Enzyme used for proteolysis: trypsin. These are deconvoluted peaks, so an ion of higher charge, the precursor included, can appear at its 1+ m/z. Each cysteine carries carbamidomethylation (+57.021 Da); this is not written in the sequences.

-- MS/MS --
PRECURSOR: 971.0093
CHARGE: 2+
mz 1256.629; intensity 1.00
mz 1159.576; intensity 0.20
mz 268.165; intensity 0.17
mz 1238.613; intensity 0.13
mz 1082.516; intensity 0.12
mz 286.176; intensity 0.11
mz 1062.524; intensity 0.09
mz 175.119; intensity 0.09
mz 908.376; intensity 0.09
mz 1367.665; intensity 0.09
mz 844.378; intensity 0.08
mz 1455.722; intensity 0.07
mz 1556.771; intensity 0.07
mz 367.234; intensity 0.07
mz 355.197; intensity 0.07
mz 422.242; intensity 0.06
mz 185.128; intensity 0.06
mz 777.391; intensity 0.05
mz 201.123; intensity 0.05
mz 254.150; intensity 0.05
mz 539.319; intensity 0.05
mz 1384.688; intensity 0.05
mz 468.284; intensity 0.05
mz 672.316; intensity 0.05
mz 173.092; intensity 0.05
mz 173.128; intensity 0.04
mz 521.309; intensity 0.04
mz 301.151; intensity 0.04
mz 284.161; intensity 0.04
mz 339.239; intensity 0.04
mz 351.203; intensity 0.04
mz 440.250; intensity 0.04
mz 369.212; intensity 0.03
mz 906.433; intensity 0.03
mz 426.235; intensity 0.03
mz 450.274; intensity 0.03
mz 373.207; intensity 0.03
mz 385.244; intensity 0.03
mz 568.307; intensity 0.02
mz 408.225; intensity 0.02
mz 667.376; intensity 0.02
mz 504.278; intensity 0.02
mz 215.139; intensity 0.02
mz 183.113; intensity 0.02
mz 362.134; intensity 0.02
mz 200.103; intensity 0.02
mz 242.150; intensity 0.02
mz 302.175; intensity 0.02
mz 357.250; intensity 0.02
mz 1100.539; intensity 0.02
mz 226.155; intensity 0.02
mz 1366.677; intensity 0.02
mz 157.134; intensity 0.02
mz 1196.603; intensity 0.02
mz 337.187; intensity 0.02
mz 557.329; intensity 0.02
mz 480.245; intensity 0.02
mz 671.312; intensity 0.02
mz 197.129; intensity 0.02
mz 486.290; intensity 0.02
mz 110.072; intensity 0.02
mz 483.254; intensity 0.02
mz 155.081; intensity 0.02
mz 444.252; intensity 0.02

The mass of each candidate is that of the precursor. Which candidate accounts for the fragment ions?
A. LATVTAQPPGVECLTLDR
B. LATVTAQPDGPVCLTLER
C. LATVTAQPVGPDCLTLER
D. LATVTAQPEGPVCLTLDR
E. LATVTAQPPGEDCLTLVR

The peptide is LATVTAQPPGVECLTLDR (A). Ion matches (b and y): 15 for A, 11 for B, 12 for C, 13 for D and 12 for E.

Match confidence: firm
Interpreted peaks:
1256.629	y11
1159.576	y10
268.165	b3-H2O
1238.613	y11-H2O
286.176	b3
1062.524	y9
175.119	y1
1367.665	y12-NH3
1455.722	y13
1556.771	y14
367.234	b4-H2O
185.128	b2
777.391	y6
201.123	int(TV)
254.150	int(PGV)
539.319	b6-H2O
1384.688	y12
468.284	b5-H2O
173.092	int(AT)
173.128	int(TV-CO)
301.151	int(TAQ)
351.203	int(PPGV)
906.433	y7
373.207	int(ATVT)
385.244	b4
667.376	b7-H2O
504.278	y4
215.139	int(LT)
183.113	int(TV-H2O)
200.103	int(AQ)
357.250	a4
1366.677	y12-H2O
157.134	a2
557.329	b6
480.245	int(PPGVE)
197.129	int(LT-H2O)
486.290	b5
155.081	int(PG)